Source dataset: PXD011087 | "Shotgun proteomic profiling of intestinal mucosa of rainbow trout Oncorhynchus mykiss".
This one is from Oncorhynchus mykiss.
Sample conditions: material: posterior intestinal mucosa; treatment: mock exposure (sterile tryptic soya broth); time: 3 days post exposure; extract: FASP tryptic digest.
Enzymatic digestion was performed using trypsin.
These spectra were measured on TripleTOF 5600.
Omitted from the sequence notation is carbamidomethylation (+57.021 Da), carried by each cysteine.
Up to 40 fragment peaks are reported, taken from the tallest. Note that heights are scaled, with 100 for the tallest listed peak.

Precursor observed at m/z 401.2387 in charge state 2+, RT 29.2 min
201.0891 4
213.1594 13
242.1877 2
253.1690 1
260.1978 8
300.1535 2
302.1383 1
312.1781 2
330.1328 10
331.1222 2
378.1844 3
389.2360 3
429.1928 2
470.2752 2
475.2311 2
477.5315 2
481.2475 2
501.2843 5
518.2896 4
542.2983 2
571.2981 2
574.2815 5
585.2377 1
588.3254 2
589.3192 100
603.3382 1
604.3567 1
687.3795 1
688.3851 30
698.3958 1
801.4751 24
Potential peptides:
1. IVAEELK	confident, 99%
Modifications: none
Mass error: -1.9 ppm
Bonds covered: 5 of 6
Neutral mass: 800.463 Da
Order not shown by the fragments: L6-K7
What each peak is:
213.1594  b(2)+
242.1877  y(2)-H2O+
260.1978  y(2)+
300.1535  int. VAE
389.2360  y(3)+
518.2896  y(4)+
571.2981  y(5)-H2O+
589.3192  y(5)+
688.3851  y(6)+
801.4751  p+